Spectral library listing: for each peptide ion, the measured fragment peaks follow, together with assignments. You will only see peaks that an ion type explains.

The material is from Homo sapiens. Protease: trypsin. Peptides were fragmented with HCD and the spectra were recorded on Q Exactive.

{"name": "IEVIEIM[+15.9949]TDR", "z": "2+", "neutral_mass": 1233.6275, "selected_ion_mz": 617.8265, "peak_list": {"102.056": [24, "E immonium"], "175.120": [19, "y(1)"], "215.140": [56, "a(2)"], "243.135": [100, "b(2)"], "342.203": [26, "b(3)"], "538.226": [10, "y(4)"], "587.318": [6, "y(5)-CH4SO"], "651.315": [15, "y(5)"], "716.359": [14, "y(6)-CH4SO"], "780.356": [33, "y(6)"], "829.444": [19, "y(7)-CH4SO"], "893.441": [29, "y(7)"], "928.511": [20, "y(8)-CH4SO"], "992.505": [28, "y(8)"], "1121.551": [7, "y(9)"]}}
Confidence in the match: 0.99